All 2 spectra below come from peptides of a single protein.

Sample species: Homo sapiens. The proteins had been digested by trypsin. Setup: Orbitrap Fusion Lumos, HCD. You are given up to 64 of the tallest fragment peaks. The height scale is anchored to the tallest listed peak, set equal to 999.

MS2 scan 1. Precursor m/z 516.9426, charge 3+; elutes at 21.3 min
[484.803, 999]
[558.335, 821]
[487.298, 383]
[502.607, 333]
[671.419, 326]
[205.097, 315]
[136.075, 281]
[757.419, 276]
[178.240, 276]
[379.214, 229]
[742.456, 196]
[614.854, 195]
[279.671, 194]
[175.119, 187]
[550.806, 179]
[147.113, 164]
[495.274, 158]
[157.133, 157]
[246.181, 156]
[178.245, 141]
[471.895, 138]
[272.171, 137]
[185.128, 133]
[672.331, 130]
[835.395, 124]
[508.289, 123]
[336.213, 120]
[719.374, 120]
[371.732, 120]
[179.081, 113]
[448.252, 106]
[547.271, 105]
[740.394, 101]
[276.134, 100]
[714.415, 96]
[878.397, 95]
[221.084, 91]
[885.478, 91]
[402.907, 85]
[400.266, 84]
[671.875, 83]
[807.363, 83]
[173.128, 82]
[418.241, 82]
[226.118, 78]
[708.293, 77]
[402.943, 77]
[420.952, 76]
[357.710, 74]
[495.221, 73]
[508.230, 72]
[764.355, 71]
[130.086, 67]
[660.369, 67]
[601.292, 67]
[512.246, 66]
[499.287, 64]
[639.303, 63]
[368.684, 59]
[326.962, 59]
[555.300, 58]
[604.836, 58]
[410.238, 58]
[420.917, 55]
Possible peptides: {"(carb)-YNKDGSVAIASKPR": "good, 85%", "anything else": "speculative, 15%"}
Fragment matches:
m/z 175.119: y1
m/z 272.171: y2
m/z 400.266: y3
m/z 487.298: y4
m/z 558.335: y5
m/z 279.671: y5²⁺
m/z 671.419: y6
m/z 336.213: y6²⁺
m/z 742.456: y7
m/z 371.732: y7²⁺
m/z 550.806: y11²⁺
m/z 614.854: y12²⁺
m/z 410.238: y12³⁺
m/z 671.875: y13²⁺
m/z 448.252: y13³⁺
m/z 708.293: b6
m/z 807.363: b7
m/z 878.397: b8
m/z 179.081: a1
m/z 136.075: imm Y

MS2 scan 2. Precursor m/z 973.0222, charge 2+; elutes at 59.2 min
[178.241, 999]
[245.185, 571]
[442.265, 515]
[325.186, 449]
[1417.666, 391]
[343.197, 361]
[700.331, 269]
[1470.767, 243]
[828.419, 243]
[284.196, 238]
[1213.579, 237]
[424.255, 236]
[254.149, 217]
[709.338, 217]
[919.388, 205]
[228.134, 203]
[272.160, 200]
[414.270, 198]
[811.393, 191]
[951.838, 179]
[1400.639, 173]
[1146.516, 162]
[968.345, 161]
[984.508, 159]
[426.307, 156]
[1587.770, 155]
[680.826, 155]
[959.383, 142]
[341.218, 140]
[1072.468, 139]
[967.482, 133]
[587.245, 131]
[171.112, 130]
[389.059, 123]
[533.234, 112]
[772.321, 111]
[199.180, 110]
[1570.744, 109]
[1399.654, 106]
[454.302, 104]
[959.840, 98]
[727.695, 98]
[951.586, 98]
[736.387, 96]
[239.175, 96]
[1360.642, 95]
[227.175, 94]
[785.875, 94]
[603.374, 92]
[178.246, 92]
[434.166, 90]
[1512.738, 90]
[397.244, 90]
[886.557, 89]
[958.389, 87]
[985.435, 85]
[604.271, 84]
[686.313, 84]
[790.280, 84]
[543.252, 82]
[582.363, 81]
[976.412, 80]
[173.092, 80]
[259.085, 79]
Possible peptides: {"GLTAVSNNAGVDNFGLGLLL": "firm, 99%"}
Fragment matches:
m/z 245.185: y2
m/z 171.112: b2
m/z 272.160: b3
m/z 343.197: b4
m/z 442.265: b5
m/z 828.419: b9
m/z 984.508: b11
m/z 1213.579: b13
m/z 1360.642: b14
m/z 1417.666: b15
m/z 1587.770: b17
m/z 227.175: y2-H2O
m/z 254.149: b3-H2O
m/z 325.186: b4-H2O
m/z 424.255: b5-H2O
m/z 811.393: b9-NH3
m/z 967.482: b11-NH3
m/z 1399.654: b15-H2O
m/z 1400.639: b15-NH3
m/z 1512.738: b16-H2O
m/z 1570.744: b17-NH3
m/z 414.270: a5
m/z 173.092: internal-TA
m/z 228.134: internal-AGV
m/z 284.196: internal-LGL
m/z 341.218: internal-GLGL
m/z 434.166: internal-DNFG

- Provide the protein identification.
  Succinyl-CoA:3-ketoacid coenzyme A transferase 1, mitochondrial (OXCT1, P55809).

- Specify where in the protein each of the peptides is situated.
  GLTAVSNNAGVDNFGLGLLL (84-103), YNKDGSVAIASKPR (174-187).

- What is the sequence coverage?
  covered=34; length=520 residues; coverage=7%